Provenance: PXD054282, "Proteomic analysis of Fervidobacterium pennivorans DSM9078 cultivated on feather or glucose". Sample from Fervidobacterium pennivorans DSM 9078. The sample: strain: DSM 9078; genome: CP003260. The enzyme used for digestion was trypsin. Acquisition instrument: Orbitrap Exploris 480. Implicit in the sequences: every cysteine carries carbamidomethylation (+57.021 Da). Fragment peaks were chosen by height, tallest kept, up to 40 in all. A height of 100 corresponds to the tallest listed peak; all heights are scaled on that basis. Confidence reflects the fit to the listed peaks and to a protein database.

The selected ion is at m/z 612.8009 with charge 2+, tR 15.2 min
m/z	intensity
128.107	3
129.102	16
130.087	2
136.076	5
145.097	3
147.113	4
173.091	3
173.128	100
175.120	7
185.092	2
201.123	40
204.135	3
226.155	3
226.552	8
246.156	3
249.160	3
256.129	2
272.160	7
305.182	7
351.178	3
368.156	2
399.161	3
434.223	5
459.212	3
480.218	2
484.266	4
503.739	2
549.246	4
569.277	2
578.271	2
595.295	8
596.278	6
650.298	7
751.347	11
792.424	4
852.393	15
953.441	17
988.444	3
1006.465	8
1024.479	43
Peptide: TVATTTTDETGK [99%]
Molecular formula: C49H85N13O23; Matched intensity: 79%; Cleavages seen: 10 of 11; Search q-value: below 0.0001; Protein: Uncharacterized protein (Ferpe_1343, H9UD27); Taxon: Fervidobacterium pennivorans; Order not shown by the fragments: T1-V2
Marked peaks: y1 147.11 | y2 204.14 | y3 305.18 | y4 434.22 | y5 549.25 | y6 650.30 | y7 751.35 | y8 852.39 | y9 953.44 | y10 1024.48 | b2 201.12 | b3 272.16 | y1-H2O 129.10 | y1-NH3 130.09 | y10-H2O 1006.47 | y10-H2O²⁺ 503.74 | a2 173.13 | int(AT-CO) 145.10 | int(AT) 173.09